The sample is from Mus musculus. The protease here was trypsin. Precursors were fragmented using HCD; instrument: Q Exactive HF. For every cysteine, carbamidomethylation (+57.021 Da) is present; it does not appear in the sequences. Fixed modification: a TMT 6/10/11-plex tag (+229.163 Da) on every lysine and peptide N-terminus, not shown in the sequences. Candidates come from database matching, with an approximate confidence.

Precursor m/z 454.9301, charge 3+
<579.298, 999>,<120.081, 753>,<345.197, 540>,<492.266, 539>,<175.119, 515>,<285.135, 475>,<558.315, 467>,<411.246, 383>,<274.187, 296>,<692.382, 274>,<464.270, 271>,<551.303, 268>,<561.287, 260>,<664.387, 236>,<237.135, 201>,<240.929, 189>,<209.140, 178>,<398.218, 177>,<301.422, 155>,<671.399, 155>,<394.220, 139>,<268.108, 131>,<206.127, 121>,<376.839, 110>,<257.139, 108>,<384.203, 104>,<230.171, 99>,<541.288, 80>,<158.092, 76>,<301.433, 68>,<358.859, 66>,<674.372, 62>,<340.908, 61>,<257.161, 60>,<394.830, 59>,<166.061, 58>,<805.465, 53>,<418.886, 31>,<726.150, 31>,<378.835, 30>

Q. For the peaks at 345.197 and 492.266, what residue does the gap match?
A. That is a gap of 147.069, so it matches phenylalanine (F) (residue mass 147.068).

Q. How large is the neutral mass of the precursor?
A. Result 1361.768 Da; calc: (m/z − 1.00728) × 3.

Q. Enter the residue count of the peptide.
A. Length: 9 residues.

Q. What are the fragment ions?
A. [(120.081, "imm. F"), (158.092, "y1-NH3"), (175.119, "y1"), (206.127, "y3 2+"), (209.140, "internal HV-CO"), (230.171, "tag ion"), (237.135, "internal HV"), (257.139, "internal FH-CO"), (257.161, "y2-NH3"), (274.187, "y2"), (285.135, "internal FH"), (345.197, "b1"), (384.203, "internal FHV"), (394.220, "y3-NH3"), (398.218, "internal LFH"), (411.246, "y3"), (464.270, "a2"), (492.266, "b2"), (541.288, "y4-NH3"), (551.303, "a3"), (558.315, "y4"), (561.287, "b3-H2O"), (579.298, "b3"), (664.387, "a4"), (671.399, "y5"), (674.372, "b4-H2O"), (692.382, "b4"), (805.465, "b5")]

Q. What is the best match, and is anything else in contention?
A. DFSLLFHVR, confident